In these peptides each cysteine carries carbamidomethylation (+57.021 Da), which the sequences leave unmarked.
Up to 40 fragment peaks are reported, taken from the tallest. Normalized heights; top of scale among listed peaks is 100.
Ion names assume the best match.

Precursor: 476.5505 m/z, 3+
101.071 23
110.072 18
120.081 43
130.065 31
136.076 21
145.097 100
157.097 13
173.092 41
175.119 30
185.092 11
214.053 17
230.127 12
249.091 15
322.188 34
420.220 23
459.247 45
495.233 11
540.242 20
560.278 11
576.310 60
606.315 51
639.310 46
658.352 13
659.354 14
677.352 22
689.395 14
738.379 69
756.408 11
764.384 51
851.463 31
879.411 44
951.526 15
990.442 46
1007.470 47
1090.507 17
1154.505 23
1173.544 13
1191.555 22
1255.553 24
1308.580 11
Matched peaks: 175.119 y1+ +R, 322.188 y2+ +F, 459.247 y3+ +H, 230.127 y3++, 606.315 y4+ +F, 677.352 y5+ +A, 764.384 y6+ +S, 879.411 y7+ +D, 1007.470 y8+ +Q, 1154.505 y9+ +M(+15.99), 1255.553 y10+ +T, 173.092 b2+ +TA, 990.442 y8-NH3+, 495.233 y8-H2O++, 1090.507 y9-CH4SO+, 1191.555 y10-CH4SO+, 1308.580 y11-H2O+, 145.097 a2+, 249.091 internal TM(+15.99), 101.071 immonium Q, 110.072 immonium H, 120.081 immonium F
Plausible peptides:
* TATM(+15.99)QDSAFHFR | 99%
Modified residues: oxidation on M4
Theoretical neutral mass: 1426.6299 Da
Error: -0.2 ppm
Explained intensity: 63%
Bonds covered: 10 of 11
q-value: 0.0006
Observed mass: 1426.630 Da
Order not fixed by the main ion series: T1-A2

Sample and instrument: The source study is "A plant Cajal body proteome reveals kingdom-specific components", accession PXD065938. The sample under study is from Nicotiana benthamiana. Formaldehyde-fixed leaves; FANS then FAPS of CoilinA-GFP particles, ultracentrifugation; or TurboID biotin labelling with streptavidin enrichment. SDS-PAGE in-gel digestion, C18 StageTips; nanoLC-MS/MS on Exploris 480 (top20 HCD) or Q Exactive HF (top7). Sample details: material: leaf; extract: streptavidin-enriched biotinylated proteins; treatment: biotin labelling; method: Q Exactive HF, top7; pooled peak list. Protease for the digest: trypsin. Fragment peaks have been charge-reduced to 1+ wherever their charge could be determined.